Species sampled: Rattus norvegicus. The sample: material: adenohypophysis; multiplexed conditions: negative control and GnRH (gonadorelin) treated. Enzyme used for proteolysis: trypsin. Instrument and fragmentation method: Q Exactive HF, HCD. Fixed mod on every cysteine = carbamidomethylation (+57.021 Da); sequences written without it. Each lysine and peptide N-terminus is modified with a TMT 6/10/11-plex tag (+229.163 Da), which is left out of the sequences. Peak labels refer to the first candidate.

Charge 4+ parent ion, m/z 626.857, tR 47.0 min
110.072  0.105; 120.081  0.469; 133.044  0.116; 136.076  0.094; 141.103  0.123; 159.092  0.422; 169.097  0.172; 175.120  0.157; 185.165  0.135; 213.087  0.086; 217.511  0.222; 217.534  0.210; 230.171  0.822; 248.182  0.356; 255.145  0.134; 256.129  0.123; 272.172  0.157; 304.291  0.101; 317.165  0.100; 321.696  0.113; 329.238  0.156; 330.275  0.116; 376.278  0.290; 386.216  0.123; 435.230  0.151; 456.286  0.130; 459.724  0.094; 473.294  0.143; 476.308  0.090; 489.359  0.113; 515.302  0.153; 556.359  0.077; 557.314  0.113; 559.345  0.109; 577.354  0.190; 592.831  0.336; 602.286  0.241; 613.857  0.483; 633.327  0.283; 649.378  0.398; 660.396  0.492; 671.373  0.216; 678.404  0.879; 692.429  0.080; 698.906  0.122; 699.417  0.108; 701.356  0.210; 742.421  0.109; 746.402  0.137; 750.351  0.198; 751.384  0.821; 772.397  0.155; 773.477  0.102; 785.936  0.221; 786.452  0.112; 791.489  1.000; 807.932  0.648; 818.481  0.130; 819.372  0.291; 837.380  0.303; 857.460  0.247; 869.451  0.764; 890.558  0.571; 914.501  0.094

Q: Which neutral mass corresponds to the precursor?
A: Mass (neutral) 2503.399 Da, computed as (m/z − 1.00728) × 4.

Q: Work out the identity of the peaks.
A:
y_1: 175.120
y_2: 272.172
y_3: 386.216
y_5: 602.286
y_6: 701.356
y_7: 772.397
y_8: 869.451
y_8++: 435.230
y_9++: 613.857
y_10++: 671.373
y_11++: 751.384
y_12++: 807.932
y_13++: 857.460
b_1: 329.238
b_2: 476.308
b_3: 577.354
b_4: 678.404
b_5: 791.489
b_6: 890.558
b_10++: 818.481
y_2-NH3: 255.145
b_3-H2O: 559.345
b_4-H2O: 660.396
b_5-H2O: 773.477
internal-PA-CO: 141.103
internal-PA: 169.097
internal-DK: 473.294
internal-CDK: 633.327
Imm-F: 120.081
Imm-C(cam): 133.044
intact tag: 230.171

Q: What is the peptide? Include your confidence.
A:
1) VFTTLVLCDKPAVSENPR, 99%

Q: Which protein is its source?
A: SKI2 subunit of superkiller complex (Skic2, A0ABK0KVJ4), residues 867 to 884; the same sequence is also encoded elsewhere (other genes: 1).

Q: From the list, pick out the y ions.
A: y1, y2, y3, y5, y6, y7, y8, y9, y10, y11, y12 and y13.

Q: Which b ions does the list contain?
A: b1, b2, b3, b4, b5, b6 and b10.

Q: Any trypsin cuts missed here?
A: There are none.